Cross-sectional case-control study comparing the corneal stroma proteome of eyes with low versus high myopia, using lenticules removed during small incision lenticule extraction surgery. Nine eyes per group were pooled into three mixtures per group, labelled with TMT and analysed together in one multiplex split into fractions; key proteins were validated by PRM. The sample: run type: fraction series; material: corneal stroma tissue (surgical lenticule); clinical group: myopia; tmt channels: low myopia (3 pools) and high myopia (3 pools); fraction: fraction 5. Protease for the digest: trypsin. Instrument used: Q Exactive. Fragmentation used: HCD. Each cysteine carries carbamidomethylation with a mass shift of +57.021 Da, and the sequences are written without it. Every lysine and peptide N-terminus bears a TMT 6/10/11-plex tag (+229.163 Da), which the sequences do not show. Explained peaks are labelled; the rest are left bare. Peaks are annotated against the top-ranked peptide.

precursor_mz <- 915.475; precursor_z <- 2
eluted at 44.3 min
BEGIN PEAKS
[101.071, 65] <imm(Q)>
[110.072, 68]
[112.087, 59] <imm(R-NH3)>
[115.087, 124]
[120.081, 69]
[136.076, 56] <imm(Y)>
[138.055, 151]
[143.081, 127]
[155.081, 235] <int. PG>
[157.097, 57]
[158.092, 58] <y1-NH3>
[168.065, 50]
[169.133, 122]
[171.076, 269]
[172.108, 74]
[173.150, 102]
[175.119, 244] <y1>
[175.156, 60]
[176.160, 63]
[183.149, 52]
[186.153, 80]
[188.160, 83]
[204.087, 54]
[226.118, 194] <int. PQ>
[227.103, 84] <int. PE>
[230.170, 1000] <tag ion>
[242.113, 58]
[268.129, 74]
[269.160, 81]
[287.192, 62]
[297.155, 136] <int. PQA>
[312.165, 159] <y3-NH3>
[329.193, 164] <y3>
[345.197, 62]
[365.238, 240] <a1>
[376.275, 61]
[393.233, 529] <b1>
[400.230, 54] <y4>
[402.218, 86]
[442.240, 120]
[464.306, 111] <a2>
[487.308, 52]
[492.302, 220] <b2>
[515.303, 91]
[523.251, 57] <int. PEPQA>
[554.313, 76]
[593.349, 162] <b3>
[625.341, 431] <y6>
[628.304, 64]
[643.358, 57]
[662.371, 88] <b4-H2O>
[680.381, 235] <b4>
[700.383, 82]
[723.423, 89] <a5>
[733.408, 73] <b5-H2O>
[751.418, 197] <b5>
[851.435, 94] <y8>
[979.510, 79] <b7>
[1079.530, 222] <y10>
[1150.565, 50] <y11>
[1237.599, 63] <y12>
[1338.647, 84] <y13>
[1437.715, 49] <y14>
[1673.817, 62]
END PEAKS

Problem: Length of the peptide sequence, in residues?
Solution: Residues: 15.

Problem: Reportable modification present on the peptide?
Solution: No.

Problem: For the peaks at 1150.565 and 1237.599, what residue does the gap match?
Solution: The interval measures 87.034 and matches serine (S), residue mass 87.032.

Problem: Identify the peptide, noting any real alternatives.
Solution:
#1 YVTSAPMPEPQAPGR, 0.99

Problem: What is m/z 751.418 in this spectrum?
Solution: Ion: b5. m/z: 751.418. Corresponds to the first 5 residues (YVTSA), charge 1+.